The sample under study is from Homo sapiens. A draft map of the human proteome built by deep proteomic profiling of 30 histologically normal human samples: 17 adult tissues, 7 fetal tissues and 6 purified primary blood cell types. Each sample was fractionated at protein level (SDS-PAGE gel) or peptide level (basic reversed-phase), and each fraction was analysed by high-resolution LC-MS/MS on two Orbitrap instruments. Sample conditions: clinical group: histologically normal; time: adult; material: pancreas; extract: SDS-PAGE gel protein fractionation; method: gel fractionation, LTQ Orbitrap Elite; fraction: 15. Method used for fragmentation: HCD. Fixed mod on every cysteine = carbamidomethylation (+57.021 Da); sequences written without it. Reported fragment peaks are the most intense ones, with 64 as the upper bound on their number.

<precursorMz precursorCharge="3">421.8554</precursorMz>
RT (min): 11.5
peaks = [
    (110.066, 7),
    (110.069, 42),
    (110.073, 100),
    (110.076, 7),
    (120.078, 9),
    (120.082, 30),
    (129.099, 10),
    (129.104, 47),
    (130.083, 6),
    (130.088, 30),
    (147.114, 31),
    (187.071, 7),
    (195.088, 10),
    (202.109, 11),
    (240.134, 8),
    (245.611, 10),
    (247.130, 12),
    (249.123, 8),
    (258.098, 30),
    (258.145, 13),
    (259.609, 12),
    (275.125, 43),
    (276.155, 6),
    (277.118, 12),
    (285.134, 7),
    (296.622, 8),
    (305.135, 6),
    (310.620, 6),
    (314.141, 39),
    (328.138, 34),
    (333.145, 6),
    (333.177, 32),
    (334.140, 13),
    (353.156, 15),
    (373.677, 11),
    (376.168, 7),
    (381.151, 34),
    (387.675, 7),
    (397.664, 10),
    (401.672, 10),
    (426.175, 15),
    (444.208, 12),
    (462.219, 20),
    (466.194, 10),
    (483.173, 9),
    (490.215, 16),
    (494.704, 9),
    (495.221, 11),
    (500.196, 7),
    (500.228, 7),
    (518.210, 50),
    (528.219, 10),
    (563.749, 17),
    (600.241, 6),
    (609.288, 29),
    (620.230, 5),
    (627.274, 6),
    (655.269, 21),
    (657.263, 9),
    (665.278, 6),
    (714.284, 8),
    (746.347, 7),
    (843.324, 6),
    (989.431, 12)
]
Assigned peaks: 110.07 H immonium; 120.08 F immonium; 129.10 y1-H2O; 130.09 y1-NH3; 147.11 y1; 187.07 int. GE; 195.09 b4²⁺; 247.13 a2; 249.12 int. FE-CO; 258.15 y2-H2O; 259.61 b5²⁺; 275.13 b2; 276.16 y2; 277.12 int. FE; 285.13 int. HF; 328.14 b6²⁺; 333.18 y3; 334.14 int. FEG; 373.68 y6²⁺; 376.17 y10³⁺; 381.15 int. HGGE; 401.67 b7²⁺; 444.21 y4-H2O; 462.22 y4; 466.19 b8²⁺; 490.22 a5; 494.70 b9²⁺; 495.22 y9²⁺; 500.20 b5-H2O; 518.21 b5; 563.75 y10²⁺; 609.29 y5; 627.27 a6; 655.27 b6; 746.35 y6; 989.43 y9
Call: HHGGEHFEGEK, probability 99%
Mass error: +1.2 ppm; Matched intensity: 70%; Bonds covered: 9 of 10; Taxon: Homo sapiens